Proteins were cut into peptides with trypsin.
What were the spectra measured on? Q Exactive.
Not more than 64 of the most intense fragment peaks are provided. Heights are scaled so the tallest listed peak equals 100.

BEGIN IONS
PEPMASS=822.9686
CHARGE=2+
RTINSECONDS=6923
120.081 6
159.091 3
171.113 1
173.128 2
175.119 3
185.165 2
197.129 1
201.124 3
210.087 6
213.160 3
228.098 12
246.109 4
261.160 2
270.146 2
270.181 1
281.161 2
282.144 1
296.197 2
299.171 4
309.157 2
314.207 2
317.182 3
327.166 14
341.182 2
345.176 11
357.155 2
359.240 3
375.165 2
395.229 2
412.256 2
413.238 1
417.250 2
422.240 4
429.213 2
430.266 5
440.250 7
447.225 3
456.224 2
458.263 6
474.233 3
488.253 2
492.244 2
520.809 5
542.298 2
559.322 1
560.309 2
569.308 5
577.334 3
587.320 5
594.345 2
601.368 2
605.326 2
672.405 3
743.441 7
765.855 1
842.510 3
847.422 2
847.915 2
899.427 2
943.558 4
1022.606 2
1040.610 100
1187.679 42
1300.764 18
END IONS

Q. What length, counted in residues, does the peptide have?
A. It contains 16 residues.

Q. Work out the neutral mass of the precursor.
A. 1643.923 Da = 2 × (m/z − 1.00728).

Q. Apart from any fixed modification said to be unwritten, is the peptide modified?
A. No, there is none to report.

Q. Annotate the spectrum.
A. 1040.61 [y10], 1187.68 [y11], 1300.76 [y12], 327.17 [b4-H2O], 228.10 [b3-H2O], 345.18 [b4], 743.44 [y7], 440.25 [b5-H2O], 120.08 [immonium F], 458.26 [b5], 430.27 [a5], 520.81 [y10(2+)], 587.32 [b6-H2O], 943.56 [y9], 246.11 [b3], 213.16 [internal-VL], 672.41 [y6], 317.18 [a4], 201.12 [internal-TV], 577.33 [a6], 175.12 [y1], 359.24 [y3], 842.51 [y8], 594.35 [y11(2+)], 185.17 [internal-VL-CO], 173.13 [internal-TV-CO], 261.16 [internal-LF], 296.20 [internal-TVL-H2O], 314.21 [internal-TVL], 605.33 [b6], 601.37 [y5], 1022.61 [y10-H2O], 171.11 [internal-VA]

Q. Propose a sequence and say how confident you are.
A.
1. GSTVLFPTVAALEALR [0.99]

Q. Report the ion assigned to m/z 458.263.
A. It is b5 at m/z 458.263: the first 5 residues (GSTVL), charge 1+.

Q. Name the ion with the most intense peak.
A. The annotation at m/z 1040.610 is y10, which stands for the last 10 residues (PTVAALEALR), charge 1+.

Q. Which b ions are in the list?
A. b3, b4, b5 and b6.